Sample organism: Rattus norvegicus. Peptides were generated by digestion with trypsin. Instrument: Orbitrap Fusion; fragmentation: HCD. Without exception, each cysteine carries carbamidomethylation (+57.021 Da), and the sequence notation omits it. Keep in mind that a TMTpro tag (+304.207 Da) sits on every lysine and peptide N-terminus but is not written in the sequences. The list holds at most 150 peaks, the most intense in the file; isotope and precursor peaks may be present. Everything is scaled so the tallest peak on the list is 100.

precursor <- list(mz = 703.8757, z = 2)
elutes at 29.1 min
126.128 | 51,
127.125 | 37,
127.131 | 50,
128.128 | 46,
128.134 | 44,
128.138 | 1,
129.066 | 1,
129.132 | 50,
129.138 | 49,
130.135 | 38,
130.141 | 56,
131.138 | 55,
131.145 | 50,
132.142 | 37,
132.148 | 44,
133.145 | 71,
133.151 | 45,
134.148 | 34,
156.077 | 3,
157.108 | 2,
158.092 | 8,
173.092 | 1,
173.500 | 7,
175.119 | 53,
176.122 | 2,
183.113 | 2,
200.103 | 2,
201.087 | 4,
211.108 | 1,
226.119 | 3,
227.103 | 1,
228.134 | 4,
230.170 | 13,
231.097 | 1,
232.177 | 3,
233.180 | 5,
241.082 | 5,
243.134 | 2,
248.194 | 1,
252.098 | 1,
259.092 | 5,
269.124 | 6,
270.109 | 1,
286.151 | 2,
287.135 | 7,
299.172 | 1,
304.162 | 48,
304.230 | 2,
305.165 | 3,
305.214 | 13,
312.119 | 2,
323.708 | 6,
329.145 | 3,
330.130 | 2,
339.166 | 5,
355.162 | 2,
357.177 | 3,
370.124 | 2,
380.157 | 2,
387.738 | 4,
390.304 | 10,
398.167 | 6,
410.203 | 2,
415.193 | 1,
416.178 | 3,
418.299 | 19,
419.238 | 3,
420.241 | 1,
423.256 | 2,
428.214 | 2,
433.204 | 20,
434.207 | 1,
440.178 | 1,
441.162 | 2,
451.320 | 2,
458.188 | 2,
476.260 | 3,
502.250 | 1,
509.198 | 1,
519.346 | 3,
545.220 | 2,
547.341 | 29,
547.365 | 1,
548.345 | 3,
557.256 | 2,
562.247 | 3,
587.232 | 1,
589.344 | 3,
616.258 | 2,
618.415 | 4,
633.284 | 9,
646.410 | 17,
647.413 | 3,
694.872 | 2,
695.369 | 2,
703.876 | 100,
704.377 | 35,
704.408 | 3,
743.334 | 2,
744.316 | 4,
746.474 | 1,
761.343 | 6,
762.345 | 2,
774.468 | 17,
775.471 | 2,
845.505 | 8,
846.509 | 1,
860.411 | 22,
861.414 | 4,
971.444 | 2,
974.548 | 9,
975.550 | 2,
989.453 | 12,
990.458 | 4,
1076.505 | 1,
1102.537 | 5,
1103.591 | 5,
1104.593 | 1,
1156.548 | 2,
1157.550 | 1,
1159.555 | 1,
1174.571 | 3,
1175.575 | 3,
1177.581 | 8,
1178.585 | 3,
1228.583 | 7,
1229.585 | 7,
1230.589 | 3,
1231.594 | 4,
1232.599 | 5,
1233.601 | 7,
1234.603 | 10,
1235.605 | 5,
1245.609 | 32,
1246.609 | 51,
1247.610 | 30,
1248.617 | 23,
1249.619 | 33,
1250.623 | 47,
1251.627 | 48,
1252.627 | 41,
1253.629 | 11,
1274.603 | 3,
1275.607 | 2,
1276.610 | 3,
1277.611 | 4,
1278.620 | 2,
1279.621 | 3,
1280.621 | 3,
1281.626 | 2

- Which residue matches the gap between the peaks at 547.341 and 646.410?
  A difference of 99.069 is observed; it matches valine (V), residue mass 99.068.

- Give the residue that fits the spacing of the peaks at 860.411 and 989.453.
  Gap of 129.042 observed, consistent with residue mass 129.043 for glutamate (E).

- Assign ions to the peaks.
  y_1 +R: 175.119
y_2 +E: 304.162
y_3 +E: 433.204
y_4 +E: 562.247
y_5 +A: 633.284
y_6 +Q: 761.343
y_7 +V: 860.411
y_8 +E: 989.453
b_1 +L: 418.299
b_2 +E: 547.341
b_3 +V: 646.410
b_4 +Q: 774.468
b_5 +A: 845.505
b_6 +E: 974.548
b_7 +E: 1103.591
y_1-H2O: 157.108
y_1-NH3: 158.092
y_2-H2O: 286.151
y_2-NH3: 287.135
y_3-H2O: 415.193
y_3-NH3: 416.178
y_4-NH3: 545.220
y_5-NH3: 616.258
y_6-H2O: 743.334
y_6-NH3: 744.316
y_8-H2O: 971.444
a_1: 390.304
a_2: 519.346
a_3: 618.415
a_4: 746.474
p-H2O++: 694.872
p-NH3++: 695.369
p++: 703.876
int AE-CO: 173.092
int QA: 200.103
int AE: 201.087
int VQ: 228.134
int EE-CO: 231.097
int EE-H2O: 241.082
int EE: 259.092
int VQA: 299.172
int AEE-H2O: 312.119
int QAE: 329.145
int AEE: 330.130
int EVQ-H2O: 339.166
int EVQ: 357.177
int EVQA: 428.214
int QAEE: 458.188
intact tag: 305.214
reporter: 126.128
reporter: 127.125
reporter: 127.131
reporter: 128.128
reporter: 128.134
reporter: 128.138
reporter: 129.132
reporter: 129.138
reporter: 130.135
reporter: 130.141
reporter: 131.138
reporter: 131.145
reporter: 132.142
reporter: 132.148
reporter: 133.145
reporter: 133.151
reporter: 134.148
y_1 isotope: 176.122
y_2 isotope: 305.165
y_3 isotope: 434.207
b_2 isotope: 548.345
b_3 isotope: 647.413
p++ isotope: 704.377
y_6 isotope: 762.345
b_4 isotope: 775.471
b_5 isotope: 846.509
y_7 isotope: 861.414
b_6 isotope: 975.550
y_8 isotope: 990.458
b_7 isotope: 1104.593

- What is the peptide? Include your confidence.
  LEVQAEEER, probability 99%

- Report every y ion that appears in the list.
  y1, y2, y3, y4, y5, y6, y7 and y8.